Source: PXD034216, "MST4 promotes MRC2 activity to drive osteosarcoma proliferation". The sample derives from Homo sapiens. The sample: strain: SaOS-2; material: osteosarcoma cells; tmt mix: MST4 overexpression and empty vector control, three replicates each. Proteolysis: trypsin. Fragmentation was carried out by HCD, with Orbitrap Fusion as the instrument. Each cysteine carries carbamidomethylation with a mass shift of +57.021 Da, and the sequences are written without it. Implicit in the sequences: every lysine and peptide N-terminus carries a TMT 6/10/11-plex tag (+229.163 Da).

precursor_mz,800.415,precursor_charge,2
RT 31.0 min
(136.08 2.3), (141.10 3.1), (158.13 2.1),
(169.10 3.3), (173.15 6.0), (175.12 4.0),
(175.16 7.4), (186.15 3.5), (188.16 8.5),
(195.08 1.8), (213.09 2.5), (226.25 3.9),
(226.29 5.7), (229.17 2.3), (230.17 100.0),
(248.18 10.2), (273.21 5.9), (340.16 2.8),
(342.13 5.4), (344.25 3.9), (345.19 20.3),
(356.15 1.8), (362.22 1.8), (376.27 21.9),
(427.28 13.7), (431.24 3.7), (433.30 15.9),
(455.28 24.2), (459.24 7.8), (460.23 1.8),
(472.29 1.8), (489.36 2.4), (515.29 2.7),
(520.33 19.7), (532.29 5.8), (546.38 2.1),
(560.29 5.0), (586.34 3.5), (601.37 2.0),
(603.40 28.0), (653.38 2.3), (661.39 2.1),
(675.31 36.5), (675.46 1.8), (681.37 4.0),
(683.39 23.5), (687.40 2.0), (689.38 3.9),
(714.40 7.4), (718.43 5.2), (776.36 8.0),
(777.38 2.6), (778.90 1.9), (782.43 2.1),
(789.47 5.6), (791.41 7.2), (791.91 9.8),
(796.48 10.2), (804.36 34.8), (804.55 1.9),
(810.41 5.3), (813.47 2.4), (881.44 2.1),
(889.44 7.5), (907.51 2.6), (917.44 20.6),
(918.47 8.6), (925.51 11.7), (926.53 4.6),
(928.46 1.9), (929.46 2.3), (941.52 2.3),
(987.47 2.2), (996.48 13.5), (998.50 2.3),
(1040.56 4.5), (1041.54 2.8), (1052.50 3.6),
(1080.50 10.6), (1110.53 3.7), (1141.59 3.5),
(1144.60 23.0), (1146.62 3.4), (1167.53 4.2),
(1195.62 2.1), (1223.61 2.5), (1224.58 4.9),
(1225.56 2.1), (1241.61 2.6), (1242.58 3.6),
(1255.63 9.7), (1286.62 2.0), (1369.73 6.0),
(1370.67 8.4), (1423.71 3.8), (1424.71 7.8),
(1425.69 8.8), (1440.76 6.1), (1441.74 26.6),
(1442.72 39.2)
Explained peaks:
- 376.27: y1 +K
- 433.30: y2 +G
- 520.33: y3 +S
- 683.39: y4 +Y
- 796.48: y5 +I
- 925.51: y6 +E
- 1141.59: y8 +TN[Deamidated]
- 1255.63: y9 +N
- 345.19: b1 +D
- 459.24: b2 +N
- 560.29: b3 +T
- 675.31: b4 +N[Deamidated]
- 804.36: b5 +E
- 917.44: b6 +I
- 1080.50: b7 +Y
- 1167.53: b8 +S
- 907.51: y6-H2O
- 431.24: a2
- 532.29: a3
- 776.36: a5
- 889.44: a6
- 1052.50: a7
- 791.41: precursor-H2O^2
- 791.91: precursor-NH3^2
- 136.08: Imm-Y
- 230.17: whole tag
ID: DNTN[Deamidated]EIYSGK, confident, 99%
Monoisotopic mass: 1598.8194 Da
Matched intensity: 49%
Backbone bonds with an ion: 9 of 9
Protein match: Integrin beta-1 (ITGB1, P05556)
Position in protein: 542-551
Protein's organism: Homo sapiens